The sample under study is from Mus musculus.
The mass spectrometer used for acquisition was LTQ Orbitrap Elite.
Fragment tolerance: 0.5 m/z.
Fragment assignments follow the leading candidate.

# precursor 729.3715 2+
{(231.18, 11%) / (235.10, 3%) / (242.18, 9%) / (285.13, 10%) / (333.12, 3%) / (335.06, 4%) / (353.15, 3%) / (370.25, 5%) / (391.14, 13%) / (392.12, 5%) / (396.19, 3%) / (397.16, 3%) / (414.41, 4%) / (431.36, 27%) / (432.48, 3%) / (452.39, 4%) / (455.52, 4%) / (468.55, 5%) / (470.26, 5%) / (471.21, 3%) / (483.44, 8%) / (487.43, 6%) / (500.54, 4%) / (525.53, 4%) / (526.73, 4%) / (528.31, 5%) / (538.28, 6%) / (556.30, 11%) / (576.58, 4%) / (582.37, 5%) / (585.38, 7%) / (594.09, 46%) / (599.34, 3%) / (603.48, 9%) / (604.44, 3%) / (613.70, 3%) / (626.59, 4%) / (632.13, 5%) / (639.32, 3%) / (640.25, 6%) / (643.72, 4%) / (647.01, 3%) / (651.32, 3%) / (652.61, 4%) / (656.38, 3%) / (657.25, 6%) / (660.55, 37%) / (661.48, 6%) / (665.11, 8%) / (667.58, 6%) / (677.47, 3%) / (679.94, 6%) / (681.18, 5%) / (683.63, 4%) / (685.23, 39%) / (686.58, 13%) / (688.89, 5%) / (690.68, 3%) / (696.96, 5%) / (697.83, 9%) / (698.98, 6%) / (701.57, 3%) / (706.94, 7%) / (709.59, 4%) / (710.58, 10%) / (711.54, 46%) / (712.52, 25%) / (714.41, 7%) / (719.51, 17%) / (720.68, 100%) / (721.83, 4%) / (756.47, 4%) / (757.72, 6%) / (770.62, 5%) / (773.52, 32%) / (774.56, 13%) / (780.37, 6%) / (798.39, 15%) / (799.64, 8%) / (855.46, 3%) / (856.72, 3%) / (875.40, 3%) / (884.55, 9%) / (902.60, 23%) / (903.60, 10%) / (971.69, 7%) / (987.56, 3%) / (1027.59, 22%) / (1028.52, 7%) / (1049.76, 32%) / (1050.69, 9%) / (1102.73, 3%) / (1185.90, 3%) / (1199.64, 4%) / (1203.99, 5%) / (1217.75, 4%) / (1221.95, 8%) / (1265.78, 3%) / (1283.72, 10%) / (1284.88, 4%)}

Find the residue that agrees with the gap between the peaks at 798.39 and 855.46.
Difference 57.07, in line with glycine (G) (residue mass 57.02).

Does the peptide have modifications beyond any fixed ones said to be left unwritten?
The answer is yes: ammonia loss on the N-terminus and carbamidomethylation on C1.

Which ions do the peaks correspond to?
y3 +KKR at 431.36 | y5 +GD at 603.48 | y6 +G at 660.55 | y7 +L at 773.52 | y8 +E at 902.60 | y9 +F at 1049.76 | y10(2+) +H at 594.09 | b4 at 556.30 | b5 +E at 685.23 | b6 +L at 798.39 | b7 +G at 855.46 | b9 +GD at 1027.59 | b11 +KK at 1283.72 | y3-NH3 at 414.41 | y7-NH3 at 756.47 | y8-H2O at 884.55 | b3-H2O at 391.14 | b4-H2O at 538.28 | b6-H2O at 780.37 | b11-H2O at 1265.78 | precursor-H2O(2+) at 720.68 | y3 iso1 at 432.48 | y5 iso1 at 604.44 | y6 iso1 at 661.48 | y7 iso1 at 774.56 | y8 iso1 at 903.60 | b9 iso1 at 1028.52 | y9 iso1 at 1050.69 | b11 iso1 at 1284.88

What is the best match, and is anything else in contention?
(-nh3)-C(cam)KHFELGGDKKR
P(correct): 99%
Alternative assignments: none